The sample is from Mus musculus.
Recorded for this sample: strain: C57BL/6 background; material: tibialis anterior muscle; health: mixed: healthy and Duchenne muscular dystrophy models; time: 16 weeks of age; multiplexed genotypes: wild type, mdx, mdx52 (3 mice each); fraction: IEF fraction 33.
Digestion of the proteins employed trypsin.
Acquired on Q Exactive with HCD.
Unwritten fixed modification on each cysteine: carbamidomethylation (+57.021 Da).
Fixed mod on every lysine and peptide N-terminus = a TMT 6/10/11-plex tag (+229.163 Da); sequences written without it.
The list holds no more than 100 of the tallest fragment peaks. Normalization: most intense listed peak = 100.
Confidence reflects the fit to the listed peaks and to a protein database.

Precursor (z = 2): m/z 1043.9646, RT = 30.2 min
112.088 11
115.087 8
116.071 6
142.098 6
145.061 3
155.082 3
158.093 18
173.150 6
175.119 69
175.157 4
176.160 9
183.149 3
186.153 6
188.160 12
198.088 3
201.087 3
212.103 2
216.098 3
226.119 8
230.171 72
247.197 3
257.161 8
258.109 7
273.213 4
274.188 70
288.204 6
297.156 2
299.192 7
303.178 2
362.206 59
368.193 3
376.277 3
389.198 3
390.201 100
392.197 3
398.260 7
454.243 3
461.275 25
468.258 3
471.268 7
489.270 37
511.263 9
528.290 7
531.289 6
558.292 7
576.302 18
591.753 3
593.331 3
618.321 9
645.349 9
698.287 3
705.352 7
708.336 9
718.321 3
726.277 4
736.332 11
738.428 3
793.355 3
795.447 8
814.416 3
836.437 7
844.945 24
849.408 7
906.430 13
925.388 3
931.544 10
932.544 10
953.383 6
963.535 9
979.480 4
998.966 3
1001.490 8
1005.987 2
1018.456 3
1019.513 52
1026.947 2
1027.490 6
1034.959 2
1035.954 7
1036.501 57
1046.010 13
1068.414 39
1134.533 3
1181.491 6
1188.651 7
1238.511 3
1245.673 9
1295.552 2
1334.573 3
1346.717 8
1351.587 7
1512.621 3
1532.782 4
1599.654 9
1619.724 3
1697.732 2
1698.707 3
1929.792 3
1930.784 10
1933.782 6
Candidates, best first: {"CVSCGCDLGGSSSGAEVR": "99%"}
PTMs: only the fixed ones; Formula: C77[13C]4H136N25[15N]O32S3; Share of listed intensity explained: 63%; Bonds covered: 14 of 17; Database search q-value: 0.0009; Species: Mus musculus; Precursor neutral mass: 2085.915 Da; Order not shown by the fragments: G10-S11, G14-E16
Ion assignments:
112.088,Imm-R-NH3
145.061,internal GS
158.093,y1-NH3+
175.119,y1+
198.088,internal SGA-H2O
201.087,internal AE
216.098,internal SGA
230.171,whole tag
257.161,y2-NH3+
258.109,internal GAE
274.188,y2+
362.206,a1+
390.201,b1+
461.275,a2+
489.270,b2+
531.289,y5+
558.292,b3-H2O+
576.302,b3+
618.321,y6+
705.352,y7+
708.336,a4+
718.321,b4-H2O+
736.332,b4+
793.355,b5+
849.408,y9+
906.430,y10+
925.388,a6+
953.383,b6+
1019.513,y11+
1034.959,precursor-H2O++
1068.414,b7+
1134.533,y12+
1181.491,b8+
1238.511,b9+
1334.573,y14-NH3+
1351.587,y14+
1697.732,y17+